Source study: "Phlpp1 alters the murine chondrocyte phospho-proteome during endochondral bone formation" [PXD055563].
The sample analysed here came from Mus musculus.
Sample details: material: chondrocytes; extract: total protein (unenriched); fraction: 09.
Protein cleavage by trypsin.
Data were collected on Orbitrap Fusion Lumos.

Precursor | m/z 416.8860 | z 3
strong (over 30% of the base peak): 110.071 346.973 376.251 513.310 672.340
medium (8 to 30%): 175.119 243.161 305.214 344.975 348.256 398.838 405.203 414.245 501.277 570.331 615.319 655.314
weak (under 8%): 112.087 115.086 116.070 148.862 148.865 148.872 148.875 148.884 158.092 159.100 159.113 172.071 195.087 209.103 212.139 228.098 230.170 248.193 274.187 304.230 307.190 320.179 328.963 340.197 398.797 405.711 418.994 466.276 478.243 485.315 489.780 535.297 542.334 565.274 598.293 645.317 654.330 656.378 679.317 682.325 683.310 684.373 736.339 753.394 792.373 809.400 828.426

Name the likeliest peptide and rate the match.
[TMTpro]-AHGNSGM[Oxidation]VR
Est. probability: 0.99

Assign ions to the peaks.
* 110.071 = Imm-H
* 112.087 = Imm-R-NH3
* 158.092 = y1-NH3+
* 172.071 = int(GN)
* 175.119 = y1+
* 195.087 = int(HG)
* 274.187 = y2+
* 305.214 = cleaved tag
* 348.256 = a1+
* 376.251 = b1+
* 405.711 = b6-H2O++
* 414.245 = y4-CH4SO+
* 478.243 = y4+
* 485.315 = a2+
* 501.277 = y5-CH4SO+
* 513.310 = b2+
* 542.334 = a3+
* 565.274 = y5+
* 570.331 = b3+
* 615.319 = y6-CH4SO+
* 656.378 = a4+
* 672.340 = y7-CH4SO+
* 679.317 = y6+
* 684.373 = b4+
* 736.339 = y7+
* 753.394 = b5-H2O+
* 809.400 = y8-CH4SO+
* 828.426 = b6+

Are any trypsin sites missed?
None.

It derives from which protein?
Large ribosomal subunit protein eL33 (Rpl35a, O55142), residues 77 to 85.